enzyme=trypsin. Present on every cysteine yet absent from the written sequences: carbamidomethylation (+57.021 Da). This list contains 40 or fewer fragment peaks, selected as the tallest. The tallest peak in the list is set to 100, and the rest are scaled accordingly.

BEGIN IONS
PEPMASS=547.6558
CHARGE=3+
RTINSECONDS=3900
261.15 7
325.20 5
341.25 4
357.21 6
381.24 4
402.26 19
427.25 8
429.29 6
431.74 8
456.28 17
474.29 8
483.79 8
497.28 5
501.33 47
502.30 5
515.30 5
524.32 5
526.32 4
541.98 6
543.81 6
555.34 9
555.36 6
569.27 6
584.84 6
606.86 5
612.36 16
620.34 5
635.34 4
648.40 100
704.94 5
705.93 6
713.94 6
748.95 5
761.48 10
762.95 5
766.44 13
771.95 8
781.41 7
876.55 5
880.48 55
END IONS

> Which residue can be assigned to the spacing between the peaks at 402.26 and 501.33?
That is a gap of 99.07, so it matches valine (V) (residue mass 99.07).

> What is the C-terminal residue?
That is lysine (K).

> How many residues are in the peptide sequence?
Number of residues: 16.

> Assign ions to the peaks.
y6 (648.40), b9 (880.48), y5 (501.33), y4 (402.26), b4 (456.28), b6 (612.36), b8 (766.44), y7 (761.48), b5 (555.34), b9-18^2 (431.74), DKI internal (357.21), y14^2 (713.94), p-17^3 (541.98), y11^2 (543.81), y12-17^2 (584.84), b12^2 (620.34), b10^2 (497.28), y10^2 (515.30), KIV internal (341.25), y7^2 (381.24)

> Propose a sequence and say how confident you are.
VDKIVGPGNIFVALAK
ID confidence: 0.99
Could also be: none close

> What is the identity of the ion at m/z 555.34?
The annotation at m/z 555.34 is b5, which stands for the first 5 residues (VDKIV), charge 1+.

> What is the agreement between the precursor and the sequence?
Error in ppm: -12.5 (calculated m/z 547.6627).

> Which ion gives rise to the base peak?
m/z 648.40 corresponds to y6, i.e. the last 6 residues (FVALAK), charge 1+.

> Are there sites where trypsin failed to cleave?
The number of missed sites is 1: after K3.